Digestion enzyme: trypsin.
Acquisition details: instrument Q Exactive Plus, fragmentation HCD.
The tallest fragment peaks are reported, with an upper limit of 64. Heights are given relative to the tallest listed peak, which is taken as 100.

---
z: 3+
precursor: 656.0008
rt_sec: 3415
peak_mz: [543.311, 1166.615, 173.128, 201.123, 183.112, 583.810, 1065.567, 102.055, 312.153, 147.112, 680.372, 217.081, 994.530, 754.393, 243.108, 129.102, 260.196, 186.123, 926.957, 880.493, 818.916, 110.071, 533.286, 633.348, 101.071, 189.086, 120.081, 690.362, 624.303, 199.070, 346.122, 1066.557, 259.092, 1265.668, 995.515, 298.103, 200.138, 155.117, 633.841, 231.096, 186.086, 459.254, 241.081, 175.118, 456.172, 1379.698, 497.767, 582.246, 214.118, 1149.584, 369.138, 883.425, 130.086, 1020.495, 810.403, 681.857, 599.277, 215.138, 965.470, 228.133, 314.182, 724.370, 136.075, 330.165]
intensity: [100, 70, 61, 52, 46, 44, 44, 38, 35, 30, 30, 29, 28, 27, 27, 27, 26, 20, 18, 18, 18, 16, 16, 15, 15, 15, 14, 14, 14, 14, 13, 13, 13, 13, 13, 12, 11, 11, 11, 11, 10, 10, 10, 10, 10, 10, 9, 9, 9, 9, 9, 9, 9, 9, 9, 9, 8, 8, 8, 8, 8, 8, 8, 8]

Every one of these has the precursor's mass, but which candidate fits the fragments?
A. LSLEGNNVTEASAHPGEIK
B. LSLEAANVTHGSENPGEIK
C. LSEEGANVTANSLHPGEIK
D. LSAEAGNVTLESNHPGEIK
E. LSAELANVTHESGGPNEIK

The answer is C.

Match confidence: 99%
Fragment ions: 147.112 (y(1)) | 260.196 (y(2)) | 543.311 (y(5)) | 680.372 (y(6)) | 880.493 (y(8)) | 994.530 (y(9)) | 497.767 (y(9) 2+) | 1065.567 (y(10)) | 533.286 (y(10) 2+) | 1166.615 (y(11)) | 583.810 (y(11) 2+) | 1265.668 (y(12)) | 633.348 (y(12) 2+) | 690.362 (y(13) 2+) | 754.393 (y(15) 2+) | 818.916 (y(16) 2+) | 926.957 (y(18) 2+) | 201.123 (b(2)) | 330.165 (b(3)) | 129.102 (y(1)-H2O) | 130.086 (y(1)-NH3) | 1149.584 (y(11)-NH3) | 681.857 (y(13)-NH3 2+) | 810.403 (y(16)-NH3 2+) | 183.112 (b(2)-H2O) | 312.153 (b(3)-H2O) | 173.128 (a(2)) | 186.086 (AN internal) | 186.123 (NV-CO internal) | 189.086 (SE-CO internal) | 199.070 (SE-H2O internal) | 214.118 (NV internal) | 217.081 (SE internal) | 231.096 (EE-CO internal) | 241.081 (EE-H2O internal) | 243.108 (GAN internal) | 259.092 (EE internal) | 346.122 (SEE internal) | 102.055 (immonium E) | 110.071 (immonium H)